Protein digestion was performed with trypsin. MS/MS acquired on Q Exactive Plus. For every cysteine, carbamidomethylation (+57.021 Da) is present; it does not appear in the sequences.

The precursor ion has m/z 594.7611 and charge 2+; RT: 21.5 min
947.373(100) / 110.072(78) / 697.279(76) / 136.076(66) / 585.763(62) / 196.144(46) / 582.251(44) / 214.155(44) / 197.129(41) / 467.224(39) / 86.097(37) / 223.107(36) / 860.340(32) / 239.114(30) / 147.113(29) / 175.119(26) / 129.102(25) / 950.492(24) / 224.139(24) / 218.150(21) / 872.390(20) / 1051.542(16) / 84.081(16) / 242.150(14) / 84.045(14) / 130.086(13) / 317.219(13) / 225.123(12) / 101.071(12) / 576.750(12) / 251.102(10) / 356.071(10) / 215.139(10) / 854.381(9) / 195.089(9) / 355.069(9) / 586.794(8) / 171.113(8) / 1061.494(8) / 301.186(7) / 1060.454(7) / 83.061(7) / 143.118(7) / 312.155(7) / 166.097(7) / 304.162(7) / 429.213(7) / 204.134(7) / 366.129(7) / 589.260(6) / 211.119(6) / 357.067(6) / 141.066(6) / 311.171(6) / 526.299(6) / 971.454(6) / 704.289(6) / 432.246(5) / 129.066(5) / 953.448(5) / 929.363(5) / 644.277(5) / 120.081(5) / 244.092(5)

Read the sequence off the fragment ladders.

The precursor at m/z 594.7611, charge 2+, has a neutral mass of 1187.508 Da.

Beginning at water plus a proton (19.018), read the y ions from the C-terminus:
y1 175.119: +156.101 = R
y2 304.162: +129.043 = E
y3 467.224: +163.062 = Y
y4 582.251: +115.027 = D
y5 697.279: +115.028 = D
y6 860.340: +163.061 = Y
y7 947.373: +87.033 = S
y8 1060.454: +113.081 = L/I
Delta (MH+ - last y): 128.06 = Q

The peptide QLSYDDYER is the match, with a theoretical mass of 1187.509 Da. Caveat: nothing in these steps tells L from I.

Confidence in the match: near certain
Ion assignments:
y7 947.373
y5 697.279
immonium Y 136.076
y4 582.251
a2 214.155
y3 467.224
immonium L/I 86.097
int SY-28 223.107
y6 860.340
y1 175.119
b2-18 224.139
b2 242.150
immonium E-18 84.045
b2-17 225.123
a1 101.071
int SY 251.102
a3 301.186
y8 1060.454
b3-17 312.155
y2 304.162
int SYD 366.129
b5-18 589.260
b3-18 311.171
b6-18 704.289
y7-18 929.363